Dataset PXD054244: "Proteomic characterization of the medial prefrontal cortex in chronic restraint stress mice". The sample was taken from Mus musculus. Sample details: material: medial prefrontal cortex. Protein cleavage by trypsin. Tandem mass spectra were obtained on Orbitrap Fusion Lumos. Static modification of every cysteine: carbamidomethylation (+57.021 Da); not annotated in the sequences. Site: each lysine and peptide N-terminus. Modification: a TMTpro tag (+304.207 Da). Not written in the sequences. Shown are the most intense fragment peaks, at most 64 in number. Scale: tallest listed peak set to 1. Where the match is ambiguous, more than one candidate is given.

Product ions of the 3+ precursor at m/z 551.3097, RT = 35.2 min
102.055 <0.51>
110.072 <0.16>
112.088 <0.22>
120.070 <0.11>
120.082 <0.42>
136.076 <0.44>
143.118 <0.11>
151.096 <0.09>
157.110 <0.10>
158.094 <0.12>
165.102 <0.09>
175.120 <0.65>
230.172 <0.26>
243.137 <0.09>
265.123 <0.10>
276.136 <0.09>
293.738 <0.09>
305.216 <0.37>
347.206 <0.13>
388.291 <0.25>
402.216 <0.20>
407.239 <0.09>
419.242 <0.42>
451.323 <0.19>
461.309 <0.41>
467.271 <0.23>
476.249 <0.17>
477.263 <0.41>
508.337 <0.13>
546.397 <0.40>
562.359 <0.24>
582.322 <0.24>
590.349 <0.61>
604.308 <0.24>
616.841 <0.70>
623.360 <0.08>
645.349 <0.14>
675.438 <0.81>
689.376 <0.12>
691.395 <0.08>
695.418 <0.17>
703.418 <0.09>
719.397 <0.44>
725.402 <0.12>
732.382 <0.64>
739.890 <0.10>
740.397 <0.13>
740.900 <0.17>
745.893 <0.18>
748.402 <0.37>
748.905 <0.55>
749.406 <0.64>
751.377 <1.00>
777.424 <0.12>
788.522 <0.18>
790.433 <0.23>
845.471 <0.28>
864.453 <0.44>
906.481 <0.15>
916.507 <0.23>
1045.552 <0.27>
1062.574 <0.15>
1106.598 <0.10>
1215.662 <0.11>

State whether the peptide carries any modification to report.
No.

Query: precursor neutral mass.
The m/z less the proton mass (1.00728), all multiplied by 3, is 1650.907 Da.

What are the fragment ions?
[(175.120, "y1 +R"), (419.242, "y3 +PF"), (749.406, "y6 +SSR"), (467.271, "y8++ +AL"), (1062.574, "y9 +E"), (616.841, "y11++ +GI"), (477.263, "b2 +DG"), (590.349, "b3 +I"), (719.397, "b4 +E"), (790.433, "b5 +A"), (157.110, "y1-H2O"), (158.094, "y1-NH3"), (402.216, "y3-NH3"), (645.349, "y5-NH3"), (732.382, "y6-NH3"), (845.471, "y7-NH3"), (916.507, "y8-NH3"), (1045.552, "y9-NH3"), (1215.662, "b9-H2O"), (562.359, "a3"), (691.395, "a4"), (243.137, "int(IE)"), (102.055, "imm. E"), (112.088, "imm. R-NH3"), (120.082, "imm. F"), (305.216, "intact tag")]

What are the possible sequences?
DGIEALSSRPFR (very strong)

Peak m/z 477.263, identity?
For m/z 477.263, the assignment is b2: the first 2 residues (DG), charge 1+.